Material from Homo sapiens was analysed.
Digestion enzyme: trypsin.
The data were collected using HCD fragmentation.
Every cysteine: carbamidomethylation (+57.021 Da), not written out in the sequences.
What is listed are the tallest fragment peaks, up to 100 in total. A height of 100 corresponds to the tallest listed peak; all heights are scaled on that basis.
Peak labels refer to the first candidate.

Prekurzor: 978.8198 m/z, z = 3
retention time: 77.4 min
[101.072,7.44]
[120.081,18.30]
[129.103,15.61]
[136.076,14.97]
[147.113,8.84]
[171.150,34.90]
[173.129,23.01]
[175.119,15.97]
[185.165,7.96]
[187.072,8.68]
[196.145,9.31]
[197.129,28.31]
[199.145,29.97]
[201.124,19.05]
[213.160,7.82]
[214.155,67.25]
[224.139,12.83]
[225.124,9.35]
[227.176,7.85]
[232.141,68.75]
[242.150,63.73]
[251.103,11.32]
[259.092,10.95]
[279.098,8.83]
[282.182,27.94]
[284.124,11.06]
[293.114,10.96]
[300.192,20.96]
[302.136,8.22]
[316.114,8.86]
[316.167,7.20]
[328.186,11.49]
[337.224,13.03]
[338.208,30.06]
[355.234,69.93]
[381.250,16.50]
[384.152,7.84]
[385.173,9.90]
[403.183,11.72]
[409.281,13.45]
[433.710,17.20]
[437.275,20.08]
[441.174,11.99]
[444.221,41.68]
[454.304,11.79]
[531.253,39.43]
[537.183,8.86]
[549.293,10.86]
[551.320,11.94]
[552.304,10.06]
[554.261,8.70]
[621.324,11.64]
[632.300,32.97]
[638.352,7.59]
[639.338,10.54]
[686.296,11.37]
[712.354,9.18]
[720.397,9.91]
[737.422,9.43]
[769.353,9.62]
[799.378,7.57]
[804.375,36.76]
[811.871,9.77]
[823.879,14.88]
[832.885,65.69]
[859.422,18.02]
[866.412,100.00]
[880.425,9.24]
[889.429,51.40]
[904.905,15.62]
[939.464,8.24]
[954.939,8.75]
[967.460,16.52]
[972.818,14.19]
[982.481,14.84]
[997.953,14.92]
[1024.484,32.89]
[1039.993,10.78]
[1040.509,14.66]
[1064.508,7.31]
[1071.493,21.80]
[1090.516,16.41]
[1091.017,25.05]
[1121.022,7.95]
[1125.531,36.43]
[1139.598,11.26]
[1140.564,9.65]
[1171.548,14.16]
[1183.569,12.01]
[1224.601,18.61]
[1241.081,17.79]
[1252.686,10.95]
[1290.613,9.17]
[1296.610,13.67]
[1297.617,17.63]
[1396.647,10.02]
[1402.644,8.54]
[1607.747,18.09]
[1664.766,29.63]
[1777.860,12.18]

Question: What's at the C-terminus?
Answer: R = arginine.

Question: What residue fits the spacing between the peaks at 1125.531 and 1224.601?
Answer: The spacing comes out at 99.070. That corresponds to valine (V), residue mass 99.068.

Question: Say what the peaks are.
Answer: 175.119 [y1 +R]; 232.141 [y2 +G]; 444.221 [y4 +PD]; 531.253 [y5 +S]; 632.300 [y6 +T]; 866.412 [y8 +PH]; 433.710 [y8++]; 967.460 [y9 +T]; 1024.484 [y10 +G]; 1125.531 [y11 +T]; 1224.601 [y12 +V]; 1396.647 [y14 +GD]; 1607.747 [y16 +PN]; 804.375 [y16++]; 1664.766 [y17 +G]; 832.885 [y17++]; 1777.860 [y18 +L]; 889.429 [y18++]; 982.481 [y20++ +SV]; 1039.993 [y21++ +D]; 1090.516 [y22++ +T]; 1183.569 [y24++ +SV]; 1241.081 [y25++ +D]; 1290.613 [y26++ +V]; 242.150 [b2 +QL]; 355.234 [b3 +L]; 454.304 [b4 +V]; 554.261 [y11-H2O++]; 823.879 [y17-H2O++]; 880.425 [y18-H2O++]; 224.139 [b2-H2O]; 225.124 [b2-NH3]; 337.224 [b3-H2O]; 338.208 [b3-NH3]; 437.275 [b4-NH3]; 551.320 [b5-H2O]; 552.304 [b5-NH3]; 638.352 [b6-H2O]; 639.338 [b6-NH3]; 737.422 [b7-H2O]; 1139.598 [b11-H2O]; 1252.686 [b12-H2O]; 101.072 [a1]; 214.155 [a2]; 972.818 [precursor-H2O+++]; 173.129 [int VT-CO]; 185.165 [int LV-CO]; 201.124 [int VT]; 213.160 [int LV]; 227.176 [int LL]; 282.182 [int SVL-H2O]; 284.124 [int VDS-H2O]; 300.192 [int SVL]; 302.136 [int VDS]; 328.186 [int LVD]; 384.152 [int PNGD]; 403.183 [int DSVT]; 1091.017 [y22++ M+1]

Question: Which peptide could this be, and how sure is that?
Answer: QLLVDSVTDSVLGPNGDVTGTPHTSPDGR
Est. probability: 0.99

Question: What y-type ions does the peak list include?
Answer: y1, y2, y4, y5, y6, y8, y9, y10, y11, y12, y14, y16, y17, y18, y20, y21, y22, y24, y25 and y26.

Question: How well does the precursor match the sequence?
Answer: The deviation from the calculated m/z of 978.8195 is +0.3 ppm.

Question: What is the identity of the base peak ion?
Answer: The ion observed at m/z 866.412 is y8. It represents the last 8 residues (PHTSPDGR), charge 1+.